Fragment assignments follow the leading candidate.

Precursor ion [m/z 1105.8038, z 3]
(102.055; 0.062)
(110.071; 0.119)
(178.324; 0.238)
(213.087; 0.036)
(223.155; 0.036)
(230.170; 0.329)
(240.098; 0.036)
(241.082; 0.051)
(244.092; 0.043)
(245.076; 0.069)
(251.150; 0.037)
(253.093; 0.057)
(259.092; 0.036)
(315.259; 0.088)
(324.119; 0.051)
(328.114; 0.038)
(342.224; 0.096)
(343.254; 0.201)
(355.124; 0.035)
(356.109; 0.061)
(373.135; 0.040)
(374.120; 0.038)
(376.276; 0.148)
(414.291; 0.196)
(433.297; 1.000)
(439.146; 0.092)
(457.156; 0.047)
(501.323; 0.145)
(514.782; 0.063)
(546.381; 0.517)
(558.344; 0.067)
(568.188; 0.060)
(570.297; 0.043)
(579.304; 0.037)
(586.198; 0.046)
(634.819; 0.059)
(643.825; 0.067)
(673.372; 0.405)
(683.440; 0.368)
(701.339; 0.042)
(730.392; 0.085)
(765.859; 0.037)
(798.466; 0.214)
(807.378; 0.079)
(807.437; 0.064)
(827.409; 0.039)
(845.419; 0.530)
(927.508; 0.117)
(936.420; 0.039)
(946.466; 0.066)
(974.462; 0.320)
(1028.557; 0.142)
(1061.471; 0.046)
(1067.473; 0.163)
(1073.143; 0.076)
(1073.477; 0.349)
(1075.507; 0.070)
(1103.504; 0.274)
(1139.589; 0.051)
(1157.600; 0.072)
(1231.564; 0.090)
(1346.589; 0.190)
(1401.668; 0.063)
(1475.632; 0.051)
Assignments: y2 at 433.297, b7 at 845.419, y3 at 546.381, b5 at 673.372, y4 at 683.440, cleaved tag at 230.170, b8 at 974.462, b9 at 1103.504, y5 at 798.466, b1 at 343.254, b2 at 414.291, b11 at 1346.589, y1 at 376.276, b3 at 501.323, y7 at 1028.557, imm H at 110.071, y6 at 927.508, y4++ at 342.224, b10 at 1231.564, a1 at 315.259, b6 at 730.392, y12-H3PO4++ at 807.378, precursor-H3PO4+++ at 1073.143, y8 at 1157.600, a9 at 1075.507, int DE at 245.076, b4 at 558.344, y9++ at 643.825, a8 at 946.466, y7++ at 514.782, y10 at 1401.668, imm E at 102.055, int DEE-H2O at 356.109, y9-H2O++ at 634.819, int DH at 253.093, int EE-H2O at 241.082, b12 at 1475.632, y8-H2O at 1139.589, int QD at 244.092, y8-H2O++ at 570.297, y10++ at 701.339, int EQD at 373.135, y14-H3PO4++ at 936.420, b7-H2O at 827.409, int DEE at 374.120, int HL at 251.150, y8++ at 579.304, y11++ at 765.859, int HL-CO at 223.155, int EE at 259.092, int EQD-H2O at 355.124
First choice: (tmt)-LASGDGDEEQDEET(ph)EDEETEDHLGK(tmt) - 0.99
Modifications: a TMT 6/10/11-plex tag on the N-terminus, phosphorylation on T14 and a TMT 6/10/11-plex tag on K25
Monoisotopic mass: 3314.3877 Da
Matched intensity: 85%
Cleavages seen: 23 of 24
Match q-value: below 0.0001
From protein: Probable ATP-dependent RNA helicase DDX10 (Ddx10, Q80Y44)
Organism: Mus musculus
Precursor neutral mass: 3314.390 Da
Residues whose order the peaks leave open: E13-T14

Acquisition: Taxon: Mus musculus. Sample conditions: strain: C57BL/6J; material: quadriceps muscle; extract: TiO2 phosphopeptide enrichment (acetyl-lysine flow-through); sex: male; mixed groups: young, aged, aged + Corylin, pooled reference. Protease used: trypsin. The mass spectrometer was Orbitrap Fusion Lumos.